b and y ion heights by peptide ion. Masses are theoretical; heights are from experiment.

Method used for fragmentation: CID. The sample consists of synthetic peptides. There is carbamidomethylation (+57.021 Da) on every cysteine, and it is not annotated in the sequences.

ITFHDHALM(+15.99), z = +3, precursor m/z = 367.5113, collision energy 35
166.053: 15 y1+
215.139: 8 b2+
250.137: 1 b4++
279.137: 3 y2+
307.650: 2 b5++
350.174: 4 y3+
370.163: 2 y6++
376.180: 2 b6++
411.698: 22 b7++
443.697: 43 y7++
468.240: 33 b8++
487.233: 2 y4+
494.221: 100 y8++
499.266: 18 b4+
602.260: 2 y5+
822.389: 3 b7+

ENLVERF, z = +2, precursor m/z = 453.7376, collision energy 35
166.086: 54 y1+
244.093: 17 b2+
275.653: 2 y4++
322.187: 100 y2+
332.195: 12 y5++
357.177: 30 b3+
371.198: 20 b6++
389.216: 3 y6++
550.298: 78 y4+
585.288: 2 b5+
663.382: 19 y5+
741.389: 60 b6+
777.425: 1 y6+

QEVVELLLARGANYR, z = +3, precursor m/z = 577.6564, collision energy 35
368.696: 8 y6++
404.215: 31 y7++
460.757: 62 y8++
517.299: 54 y9++
573.841: 23 y10++
638.362: 100 y11++
687.896: 100 y12++
737.430: 85 y13++
778.925: 15 b14++

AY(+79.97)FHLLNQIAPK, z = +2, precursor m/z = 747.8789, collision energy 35
244.166: 25 y2+
315.203: 30 y3+
392.240: 2 y7++
428.287: 5 y4+
462.142: 9 b3+
517.311: 7 y9++
534.239: 4 b8++
556.345: 11 y5+
590.781: 27 b9++
599.201: 35 b4+
626.300: 3 b10++
670.388: 37 y6+
674.826: 3 b11++
712.285: 55 b5+
783.472: 65 y7+
825.370: 27 b6+
896.556: 50 y8+
939.412: 12 b7+
1033.615: 27 y9+
1067.471: 12 b8+
1180.555: 44 b9+
1251.592: 100 b10+
1348.645: 1 b11+

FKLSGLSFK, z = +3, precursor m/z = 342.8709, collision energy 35
147.113: 18 y1+
191.110: 13 y3++
238.647: 3 b4++
247.652: 13 y4++
267.158: 6 b5++
276.171: 6 b2+
294.181: 10 y2+
319.679: 3 y6++
323.700: 23 b6++
367.216: 5 b7++
376.221: 6 y7++
381.213: 100 y3+
389.255: 2 b3+
440.750: 30 b8++
476.287: 4 b4+
494.297: 6 y4+
533.308: 22 b5+
551.319: 5 y5+
646.392: 5 b6+

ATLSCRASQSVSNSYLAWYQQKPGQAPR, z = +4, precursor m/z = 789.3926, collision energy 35
488.237: 4 b9++
505.281: 2 y9++
514.944: 4 y13+++
531.753: 5 b10++
533.239: 2 b5+
581.288: 11 b11++
586.812: 7 y10++
598.309: 2 y15+++
624.804: 3 b12++
625.342: 10 y6+
665.334: 4 y17+++
679.852: 25 y11++
681.825: 3 b13++
689.340: 2 b6+
698.357: 2 y18+++
715.370: 28 y12++
725.341: 16 b14++
727.368: 3 y19+++
753.437: 3 y7+
760.377: 5 b7+
770.054: 3 y20+++
771.912: 35 y13++
799.065: 1 y21+++
806.873: 1 b15++
822.744: 1 y22+++
844.076: 4 b22+++
847.409: 3 b8+
853.444: 26 y14++
863.415: 5 b16++
874.777: 2 y23+++
876.427: 2 b23+++
896.960: 14 y15++
898.933: 7 b17++
928.121: 8 y24+++
953.982: 25 y16++
957.131: 21 y25+++
961.800: 2 b26+++
975.468: 4 b9+
991.973: 3 b18++
994.151: 4 b27+++
994.826: 23 y26+++
997.498: 100 y17++
1009.554: 3 y9+
1047.032: 9 y18++
1062.500: 3 b10+
1090.548: 7 y19++
1137.534: 2 b20++
1154.577: 1 y20++
1161.568: 4 b11+
1201.563: 2 b21++

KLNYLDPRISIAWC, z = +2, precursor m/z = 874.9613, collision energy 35
365.128: 2 y2+
632.377: 3 b5+
692.901: 2 b12++
747.404: 62 b6+
749.365: 1 y6+
785.941: 13 b13++
1002.519: 100 y8+
1113.641: 1 b9+
1117.546: 4 y9+
1230.630: 2 y10+
1313.758: 3 b11+
1384.795: 4 b12+
1393.693: 1 y11+
1507.736: 3 y12+
1570.874: 1 b13+
1620.820: 1 y13+

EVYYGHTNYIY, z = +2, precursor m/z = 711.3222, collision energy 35
295.165: 9 y2+
392.182: 2 b3+
555.245: 23 b4+
564.243: 39 b9++
572.271: 4 y4+
597.267: 10 y9++
612.266: 22 b5+
620.785: 100 b10++
867.400: 4 y7+
964.416: 3 b8+
1030.463: 5 y8+
1127.479: 39 b9+
1193.526: 6 y9+
1240.563: 20 b10+

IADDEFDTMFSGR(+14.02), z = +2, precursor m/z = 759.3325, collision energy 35
246.156: 10 y2+
300.155: 10 b3+
333.188: 33 y3+
414.189: 2 y7++
415.182: 15 b4+
480.257: 89 y4+
487.724: 5 y8++
544.225: 34 b5+
552.245: 3 y9++
609.758: 5 y10++
611.297: 55 y5+
667.272: 20 y11++
691.293: 35 b6+
702.790: 95 y12++
712.345: 55 y6+
806.320: 27 b7+
827.372: 95 y7+
907.368: 19 b8+
974.440: 100 y8+
1038.408: 30 b9+
1103.483: 32 y9+
1185.477: 18 b10+
1218.510: 35 y10+
1272.509: 5 b11+
1329.530: 16 b12+
1333.536: 33 y11+
1404.574: 12 y12+

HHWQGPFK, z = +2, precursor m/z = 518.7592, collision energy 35
275.125: 25 b2+
323.646: 2 b5++
372.172: 2 b6++
391.234: 4 y3+
445.706: 3 b7++
448.255: 9 y4+
450.230: 100 y7++
461.204: 7 b3+
576.314: 6 y5+
589.263: 5 b4+
646.284: 3 b5+
743.337: 1 b6+
762.393: 57 y6+
890.406: 8 b7+
899.452: 12 y7+

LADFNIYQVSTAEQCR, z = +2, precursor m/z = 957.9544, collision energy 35
335.150: 4 y2+
447.224: 1 b4+
463.208: 12 y3+
561.267: 6 b5+
592.251: 32 y4+
663.288: 22 y5+
674.351: 19 b6+
764.336: 21 y6+
808.380: 3 y13++
837.414: 11 b7+
851.368: 100 y7+
865.894: 2 y14++
901.412: 1 y15++
950.436: 31 y8+
965.473: 3 b8+
1064.541: 35 b9+
1078.495: 33 y9+
1151.573: 8 b10+
1241.558: 72 y10+
1252.621: 3 b11+
1323.658: 10 b12+
1354.642: 10 y11+
1452.701: 5 b13+
1468.685: 7 y12+
1580.759: 4 b14+
1740.790: 2 b15+

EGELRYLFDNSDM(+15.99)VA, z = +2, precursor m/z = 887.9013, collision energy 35
336.159: 3 y3+
451.186: 3 y4+
538.218: 2 y5+
562.275: 3 b9++
585.299: 8 b5+
652.261: 9 y6+
720.326: 7 b12++
730.348: 8 y12++
748.362: 6 b6+
767.288: 15 y7+
793.843: 60 b13++
794.869: 3 y13++
823.380: 4 y14++
843.377: 100 b14++
861.446: 40 b7+
914.356: 22 y8+
1008.515: 33 b8+
1027.440: 5 y9+
1123.542: 19 b9+
1190.503: 9 y10+
1237.585: 12 b10+
1324.617: 5 b11+
1346.604: 3 y11+
1439.644: 7 b12+
1459.689: 1 y12+
1586.679: 1 b13+

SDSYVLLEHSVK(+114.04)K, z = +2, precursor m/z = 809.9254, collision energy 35
290.098: 7 b3+
389.251: 41 y2+
453.162: 8 b4+
477.772: 3 y7++
488.319: 13 y3+
534.314: 25 y8++
552.230: 17 b5+
566.269: 15 b10++
575.351: 46 y4+
583.848: 19 y9++
615.804: 1 b11++
665.314: 30 b6+
708.896: 100 y11++
712.410: 74 y5+
736.873: 15 b12++
766.409: 8 y12++
778.398: 16 b7+
841.453: 70 y6+
907.441: 10 b8+
954.537: 82 y7+
1044.500: 22 b9+
1067.621: 98 y8+
1131.532: 14 b10+
1166.689: 22 y9+
1230.600: 21 b11+
1329.753: 1 y10+
1472.738: 25 b12+

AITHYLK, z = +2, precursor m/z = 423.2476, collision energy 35
147.113: 7 y1+
185.128: 21 b2+
260.197: 5 y2+
286.176: 5 b3+
331.187: 44 y5++
387.729: 12 y6++
560.319: 14 y4+
586.298: 7 b5+
661.367: 100 y5+
699.382: 20 b6+